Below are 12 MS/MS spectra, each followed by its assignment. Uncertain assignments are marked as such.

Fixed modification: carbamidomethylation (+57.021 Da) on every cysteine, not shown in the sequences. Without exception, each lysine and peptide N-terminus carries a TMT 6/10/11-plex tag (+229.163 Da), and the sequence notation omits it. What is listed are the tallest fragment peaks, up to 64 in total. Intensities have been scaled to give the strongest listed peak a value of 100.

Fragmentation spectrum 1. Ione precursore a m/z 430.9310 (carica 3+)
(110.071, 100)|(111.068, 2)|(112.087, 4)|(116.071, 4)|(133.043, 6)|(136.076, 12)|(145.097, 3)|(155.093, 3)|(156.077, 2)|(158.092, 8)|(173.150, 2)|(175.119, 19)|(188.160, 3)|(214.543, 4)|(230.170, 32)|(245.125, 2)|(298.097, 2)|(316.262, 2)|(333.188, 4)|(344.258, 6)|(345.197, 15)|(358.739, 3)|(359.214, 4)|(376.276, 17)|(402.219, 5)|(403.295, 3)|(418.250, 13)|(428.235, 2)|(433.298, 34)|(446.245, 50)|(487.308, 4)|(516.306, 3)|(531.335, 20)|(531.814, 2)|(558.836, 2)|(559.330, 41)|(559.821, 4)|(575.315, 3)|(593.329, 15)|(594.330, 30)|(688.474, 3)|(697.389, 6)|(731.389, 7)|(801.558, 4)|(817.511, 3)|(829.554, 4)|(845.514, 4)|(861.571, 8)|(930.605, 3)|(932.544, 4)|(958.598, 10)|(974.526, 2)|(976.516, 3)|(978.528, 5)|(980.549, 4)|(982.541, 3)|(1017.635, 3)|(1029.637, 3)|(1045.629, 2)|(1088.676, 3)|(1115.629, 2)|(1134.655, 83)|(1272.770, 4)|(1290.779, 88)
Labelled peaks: 1290.779 [precursor+], 230.170 [tag ion], 175.119 [y1+], 958.598 [b4+], 158.092 [y1-NH3+], 112.087 [R-NH3 immonium], 359.214 [b1+], 829.554 [b3+], 333.188 [y3+], 801.558 [a3+], 1029.637 [b5+], 688.474 [a2+], 358.739 [b2++], 930.605 [a4+], 575.315 [y5+], 558.836 [b6++], 245.125 [y2-NH3+]
Candidates, best first:
#1 EKIEASR 80%
#2 another sequence or form 20%

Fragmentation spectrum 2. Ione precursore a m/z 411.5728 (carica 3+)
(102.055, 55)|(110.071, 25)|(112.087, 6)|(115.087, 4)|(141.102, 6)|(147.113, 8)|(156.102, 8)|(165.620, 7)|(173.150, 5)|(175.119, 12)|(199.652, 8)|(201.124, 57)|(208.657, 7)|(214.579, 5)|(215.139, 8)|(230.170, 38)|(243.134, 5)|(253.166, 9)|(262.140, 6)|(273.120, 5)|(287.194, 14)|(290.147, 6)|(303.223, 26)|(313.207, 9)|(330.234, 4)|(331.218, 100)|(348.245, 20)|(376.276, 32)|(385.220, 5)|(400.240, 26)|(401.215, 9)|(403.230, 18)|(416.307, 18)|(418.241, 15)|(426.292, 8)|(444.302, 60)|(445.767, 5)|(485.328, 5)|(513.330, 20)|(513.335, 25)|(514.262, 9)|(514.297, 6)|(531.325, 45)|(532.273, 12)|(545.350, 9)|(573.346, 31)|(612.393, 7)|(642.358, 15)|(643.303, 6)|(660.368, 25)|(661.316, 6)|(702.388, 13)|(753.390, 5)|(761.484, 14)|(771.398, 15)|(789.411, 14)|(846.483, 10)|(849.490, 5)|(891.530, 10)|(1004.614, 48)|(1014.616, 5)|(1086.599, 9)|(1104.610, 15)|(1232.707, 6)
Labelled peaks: no ion series assigned
Candidates, best first: no peptide assigned

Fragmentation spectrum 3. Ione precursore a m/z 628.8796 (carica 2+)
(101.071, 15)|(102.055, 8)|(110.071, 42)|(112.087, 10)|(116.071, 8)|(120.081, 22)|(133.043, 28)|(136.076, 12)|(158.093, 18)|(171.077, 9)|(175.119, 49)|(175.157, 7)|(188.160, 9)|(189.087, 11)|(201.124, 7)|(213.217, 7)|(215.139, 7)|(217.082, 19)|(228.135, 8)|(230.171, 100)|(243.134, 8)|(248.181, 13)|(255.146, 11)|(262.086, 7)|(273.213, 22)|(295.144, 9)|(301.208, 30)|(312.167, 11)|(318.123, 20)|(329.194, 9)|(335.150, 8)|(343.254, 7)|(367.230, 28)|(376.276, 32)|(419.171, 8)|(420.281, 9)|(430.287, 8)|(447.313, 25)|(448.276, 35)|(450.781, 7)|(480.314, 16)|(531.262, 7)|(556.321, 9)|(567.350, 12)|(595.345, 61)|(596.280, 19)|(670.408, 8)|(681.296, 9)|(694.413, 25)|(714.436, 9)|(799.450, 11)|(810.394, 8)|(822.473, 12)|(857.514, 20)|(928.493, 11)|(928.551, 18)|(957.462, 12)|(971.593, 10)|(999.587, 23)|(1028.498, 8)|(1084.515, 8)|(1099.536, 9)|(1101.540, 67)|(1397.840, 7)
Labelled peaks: no ion series assigned
Candidates, best first: unidentified

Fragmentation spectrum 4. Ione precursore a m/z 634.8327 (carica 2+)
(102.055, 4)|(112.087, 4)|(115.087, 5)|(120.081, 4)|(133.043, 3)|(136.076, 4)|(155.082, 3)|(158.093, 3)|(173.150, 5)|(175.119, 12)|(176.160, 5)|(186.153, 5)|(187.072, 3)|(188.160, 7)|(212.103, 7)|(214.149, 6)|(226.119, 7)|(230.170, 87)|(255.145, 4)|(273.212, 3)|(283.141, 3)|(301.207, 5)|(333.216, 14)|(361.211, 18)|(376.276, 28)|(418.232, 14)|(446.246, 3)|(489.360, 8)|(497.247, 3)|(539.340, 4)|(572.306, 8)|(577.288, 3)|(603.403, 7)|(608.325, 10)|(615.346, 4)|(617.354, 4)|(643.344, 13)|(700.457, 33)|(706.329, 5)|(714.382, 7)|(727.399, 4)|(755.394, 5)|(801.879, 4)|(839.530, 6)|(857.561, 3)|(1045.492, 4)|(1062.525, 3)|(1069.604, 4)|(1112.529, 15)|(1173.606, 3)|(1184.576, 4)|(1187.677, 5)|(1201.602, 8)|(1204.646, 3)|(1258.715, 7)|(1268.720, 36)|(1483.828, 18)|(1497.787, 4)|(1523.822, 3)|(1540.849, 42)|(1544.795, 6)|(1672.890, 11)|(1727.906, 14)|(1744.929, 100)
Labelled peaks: 230.170 [tag ion], 175.119 [y1+], 608.325 [b3+], 755.394 [b4+], 112.087 [R-NH3 immonium], 727.399 [a4+], 136.076 [Y immonium], 120.081 [F immonium], 158.093 [y1-NH3+], 497.247 [y4-NH3+]
Candidates, best first:
#1 TYNFPQNR 40%
#2 another sequence or form 60%

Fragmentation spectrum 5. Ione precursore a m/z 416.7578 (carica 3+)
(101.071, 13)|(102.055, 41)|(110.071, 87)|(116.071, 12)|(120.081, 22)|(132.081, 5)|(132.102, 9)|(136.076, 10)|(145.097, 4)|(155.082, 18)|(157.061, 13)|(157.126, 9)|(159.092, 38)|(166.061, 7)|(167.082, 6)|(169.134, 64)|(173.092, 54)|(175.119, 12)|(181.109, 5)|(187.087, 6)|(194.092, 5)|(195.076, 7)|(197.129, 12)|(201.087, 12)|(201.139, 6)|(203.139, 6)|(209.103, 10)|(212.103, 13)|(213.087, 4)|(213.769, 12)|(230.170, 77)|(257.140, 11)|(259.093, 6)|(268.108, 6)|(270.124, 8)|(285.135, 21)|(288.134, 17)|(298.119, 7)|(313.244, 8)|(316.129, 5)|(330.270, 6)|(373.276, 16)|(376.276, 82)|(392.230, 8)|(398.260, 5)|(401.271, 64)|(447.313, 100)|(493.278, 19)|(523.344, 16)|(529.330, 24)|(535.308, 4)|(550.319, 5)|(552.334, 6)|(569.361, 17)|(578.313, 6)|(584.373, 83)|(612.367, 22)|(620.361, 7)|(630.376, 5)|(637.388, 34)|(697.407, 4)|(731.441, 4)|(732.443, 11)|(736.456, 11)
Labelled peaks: no ion series assigned
Candidates, best first: no peptide assigned

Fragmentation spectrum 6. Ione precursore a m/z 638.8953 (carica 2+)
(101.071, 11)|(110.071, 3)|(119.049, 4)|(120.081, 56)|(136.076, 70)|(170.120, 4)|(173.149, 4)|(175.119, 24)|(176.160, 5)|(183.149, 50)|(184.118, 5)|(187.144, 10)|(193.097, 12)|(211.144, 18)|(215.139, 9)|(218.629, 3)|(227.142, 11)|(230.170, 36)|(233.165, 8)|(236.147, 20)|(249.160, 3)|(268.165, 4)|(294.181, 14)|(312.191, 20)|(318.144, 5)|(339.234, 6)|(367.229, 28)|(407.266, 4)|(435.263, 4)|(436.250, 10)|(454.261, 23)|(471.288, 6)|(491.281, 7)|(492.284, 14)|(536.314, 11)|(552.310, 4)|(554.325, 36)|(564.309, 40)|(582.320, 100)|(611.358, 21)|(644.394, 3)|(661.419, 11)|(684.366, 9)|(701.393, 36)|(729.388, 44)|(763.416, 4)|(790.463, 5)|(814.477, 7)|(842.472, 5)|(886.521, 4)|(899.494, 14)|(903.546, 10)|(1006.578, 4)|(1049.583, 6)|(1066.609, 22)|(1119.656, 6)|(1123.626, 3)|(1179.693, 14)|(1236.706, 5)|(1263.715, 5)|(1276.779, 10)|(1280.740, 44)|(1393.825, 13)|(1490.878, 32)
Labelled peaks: no ion series assigned
Candidates, best first: no peptide assigned

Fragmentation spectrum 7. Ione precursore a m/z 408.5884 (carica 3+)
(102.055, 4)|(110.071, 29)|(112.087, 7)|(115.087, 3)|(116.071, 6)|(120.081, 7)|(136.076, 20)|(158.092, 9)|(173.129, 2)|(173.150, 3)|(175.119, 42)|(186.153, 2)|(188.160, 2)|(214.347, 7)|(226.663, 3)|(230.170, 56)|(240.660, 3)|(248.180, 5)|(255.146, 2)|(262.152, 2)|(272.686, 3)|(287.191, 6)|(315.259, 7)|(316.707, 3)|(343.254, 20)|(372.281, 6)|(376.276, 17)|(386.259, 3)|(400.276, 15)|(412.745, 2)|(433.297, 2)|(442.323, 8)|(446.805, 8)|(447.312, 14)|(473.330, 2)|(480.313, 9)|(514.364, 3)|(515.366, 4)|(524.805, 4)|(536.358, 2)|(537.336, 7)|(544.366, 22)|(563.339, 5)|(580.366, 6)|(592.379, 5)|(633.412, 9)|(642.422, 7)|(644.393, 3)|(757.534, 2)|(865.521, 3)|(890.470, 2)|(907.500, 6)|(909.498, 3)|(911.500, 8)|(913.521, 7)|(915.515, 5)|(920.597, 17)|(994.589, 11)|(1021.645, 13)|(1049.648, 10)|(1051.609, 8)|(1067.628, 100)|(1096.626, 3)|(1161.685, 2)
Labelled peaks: no ion series assigned
Candidates, best first: no peptide assigned

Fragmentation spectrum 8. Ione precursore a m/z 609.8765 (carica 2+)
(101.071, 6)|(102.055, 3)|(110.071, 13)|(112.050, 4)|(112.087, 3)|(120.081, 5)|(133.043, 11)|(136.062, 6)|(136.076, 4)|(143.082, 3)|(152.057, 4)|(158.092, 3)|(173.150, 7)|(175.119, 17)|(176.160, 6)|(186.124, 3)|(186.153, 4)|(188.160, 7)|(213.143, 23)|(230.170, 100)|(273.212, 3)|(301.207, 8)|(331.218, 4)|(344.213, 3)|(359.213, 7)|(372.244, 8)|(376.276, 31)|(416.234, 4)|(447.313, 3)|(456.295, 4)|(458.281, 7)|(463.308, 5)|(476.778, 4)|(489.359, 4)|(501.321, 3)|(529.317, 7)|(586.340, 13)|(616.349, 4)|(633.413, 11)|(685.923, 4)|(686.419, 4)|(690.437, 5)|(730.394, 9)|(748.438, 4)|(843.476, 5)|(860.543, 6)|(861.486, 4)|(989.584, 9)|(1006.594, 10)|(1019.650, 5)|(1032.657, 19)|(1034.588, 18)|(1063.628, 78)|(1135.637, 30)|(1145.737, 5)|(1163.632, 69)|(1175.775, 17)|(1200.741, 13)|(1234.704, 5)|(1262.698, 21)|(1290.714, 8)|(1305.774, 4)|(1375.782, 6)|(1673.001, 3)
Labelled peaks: 230.170 [tag ion], 376.276 [y1+], 586.340 [b4+], 633.413 [y4+], 372.244 [b2+], 301.207 [b1+], 843.476 [b7+], 463.308 [y2+], 748.438 [y5+], 273.212 [a1+]
Candidates, best first:
#1 AAVDGLSK 70%
#2 EGLSNIK 10%
#3 another sequence or form 20%
More than one peptide fits the precursor and some of the fragments.

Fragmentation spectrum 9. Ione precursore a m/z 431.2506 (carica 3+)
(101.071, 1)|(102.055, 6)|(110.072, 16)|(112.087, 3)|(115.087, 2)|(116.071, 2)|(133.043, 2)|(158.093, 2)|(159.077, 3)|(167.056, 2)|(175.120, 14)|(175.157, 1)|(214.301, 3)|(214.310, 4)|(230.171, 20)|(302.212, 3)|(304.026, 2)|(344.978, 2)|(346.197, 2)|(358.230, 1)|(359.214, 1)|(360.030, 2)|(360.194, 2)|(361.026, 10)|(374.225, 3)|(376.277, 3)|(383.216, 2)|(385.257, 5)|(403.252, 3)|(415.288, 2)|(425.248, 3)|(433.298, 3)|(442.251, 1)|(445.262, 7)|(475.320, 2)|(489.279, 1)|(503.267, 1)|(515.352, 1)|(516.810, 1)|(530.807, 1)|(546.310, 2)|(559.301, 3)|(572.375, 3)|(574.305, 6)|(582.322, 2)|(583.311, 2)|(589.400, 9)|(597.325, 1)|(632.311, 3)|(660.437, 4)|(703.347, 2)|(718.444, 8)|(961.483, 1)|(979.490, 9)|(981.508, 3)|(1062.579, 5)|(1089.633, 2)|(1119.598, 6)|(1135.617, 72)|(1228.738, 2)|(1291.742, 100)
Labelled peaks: 1291.742 [precursor+], 230.171 [tag ion], 175.120 [y1+], 589.400 [y3+], 718.444 [y4+], 445.262 [b3+], 574.305 [b4+], 102.055 [E immonium], 374.225 [b2+], 112.087 [R-NH3 immonium], 425.248 [precursor-H2O+++], 572.375 [y3-NH3+], 703.347 [b5+], 158.093 [y1-NH3+], 546.310 [a4+], 515.352 [y2-NH3+]
Candidates, best first:
#1 GSAEEGKR 80%
#2 another sequence or form 20%

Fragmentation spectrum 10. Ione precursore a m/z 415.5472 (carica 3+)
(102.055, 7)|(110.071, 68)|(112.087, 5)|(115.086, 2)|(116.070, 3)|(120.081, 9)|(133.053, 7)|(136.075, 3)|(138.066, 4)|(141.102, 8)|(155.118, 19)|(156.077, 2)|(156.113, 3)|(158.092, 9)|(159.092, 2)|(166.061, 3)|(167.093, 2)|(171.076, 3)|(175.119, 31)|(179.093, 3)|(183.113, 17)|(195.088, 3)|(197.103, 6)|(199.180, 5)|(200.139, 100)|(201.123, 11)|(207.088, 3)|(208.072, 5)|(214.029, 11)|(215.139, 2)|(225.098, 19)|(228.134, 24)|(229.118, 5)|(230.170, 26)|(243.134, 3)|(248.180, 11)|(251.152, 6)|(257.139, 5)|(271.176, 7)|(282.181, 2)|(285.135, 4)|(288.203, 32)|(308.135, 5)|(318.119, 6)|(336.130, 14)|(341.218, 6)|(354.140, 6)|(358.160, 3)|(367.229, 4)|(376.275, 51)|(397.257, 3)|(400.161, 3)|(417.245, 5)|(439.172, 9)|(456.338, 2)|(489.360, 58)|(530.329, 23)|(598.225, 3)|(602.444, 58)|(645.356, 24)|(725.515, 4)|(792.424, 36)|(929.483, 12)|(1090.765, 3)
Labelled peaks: no ion series assigned
Candidates, best first: unidentified

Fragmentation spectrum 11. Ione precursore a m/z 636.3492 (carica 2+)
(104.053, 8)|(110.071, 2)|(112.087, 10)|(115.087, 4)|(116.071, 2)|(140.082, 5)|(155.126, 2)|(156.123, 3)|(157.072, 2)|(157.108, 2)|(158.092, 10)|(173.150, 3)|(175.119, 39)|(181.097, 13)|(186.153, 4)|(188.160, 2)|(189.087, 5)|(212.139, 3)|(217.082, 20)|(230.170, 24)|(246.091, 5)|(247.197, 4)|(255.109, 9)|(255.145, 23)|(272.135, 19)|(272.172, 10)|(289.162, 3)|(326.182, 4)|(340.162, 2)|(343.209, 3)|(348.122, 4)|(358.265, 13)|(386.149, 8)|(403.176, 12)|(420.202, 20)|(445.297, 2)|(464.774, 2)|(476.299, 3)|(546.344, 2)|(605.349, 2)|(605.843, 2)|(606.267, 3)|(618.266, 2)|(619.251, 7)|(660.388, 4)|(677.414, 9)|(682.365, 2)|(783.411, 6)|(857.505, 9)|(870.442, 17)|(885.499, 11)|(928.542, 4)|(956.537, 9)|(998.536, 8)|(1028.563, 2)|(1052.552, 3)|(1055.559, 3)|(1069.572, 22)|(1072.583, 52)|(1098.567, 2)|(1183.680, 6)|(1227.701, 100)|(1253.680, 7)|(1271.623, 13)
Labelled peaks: no ion series assigned
Candidates, best first: none found

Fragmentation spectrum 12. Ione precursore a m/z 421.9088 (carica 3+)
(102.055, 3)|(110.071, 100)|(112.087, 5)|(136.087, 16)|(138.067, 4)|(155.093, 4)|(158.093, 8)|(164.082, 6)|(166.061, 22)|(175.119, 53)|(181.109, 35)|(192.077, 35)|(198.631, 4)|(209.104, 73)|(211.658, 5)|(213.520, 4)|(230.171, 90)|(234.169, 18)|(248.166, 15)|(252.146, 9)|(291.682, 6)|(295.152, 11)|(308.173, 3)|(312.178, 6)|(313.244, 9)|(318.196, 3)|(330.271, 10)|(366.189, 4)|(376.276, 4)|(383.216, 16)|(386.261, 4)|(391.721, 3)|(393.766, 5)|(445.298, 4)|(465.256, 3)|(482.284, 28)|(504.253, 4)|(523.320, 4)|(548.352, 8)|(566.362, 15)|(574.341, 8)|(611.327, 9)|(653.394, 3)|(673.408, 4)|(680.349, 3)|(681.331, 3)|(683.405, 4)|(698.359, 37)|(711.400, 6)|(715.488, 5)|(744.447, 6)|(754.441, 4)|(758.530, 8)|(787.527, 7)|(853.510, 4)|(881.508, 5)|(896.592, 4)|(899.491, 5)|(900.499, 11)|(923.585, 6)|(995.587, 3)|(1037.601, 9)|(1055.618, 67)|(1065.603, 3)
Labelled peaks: no ion series assigned
Candidates, best first: unassigned

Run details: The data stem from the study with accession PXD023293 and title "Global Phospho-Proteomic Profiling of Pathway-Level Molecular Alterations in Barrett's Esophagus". The sample comes from Homo sapiens. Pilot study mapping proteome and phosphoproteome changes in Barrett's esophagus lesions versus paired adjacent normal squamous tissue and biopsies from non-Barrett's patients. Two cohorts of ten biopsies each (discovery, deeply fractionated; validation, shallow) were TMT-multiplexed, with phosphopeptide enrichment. The digestion used trypsin. MS/MS acquired on Q Exactive HF-X. The peak lists were processed by MaxQuant, which moves fragments of known charge to their 1+ m/z.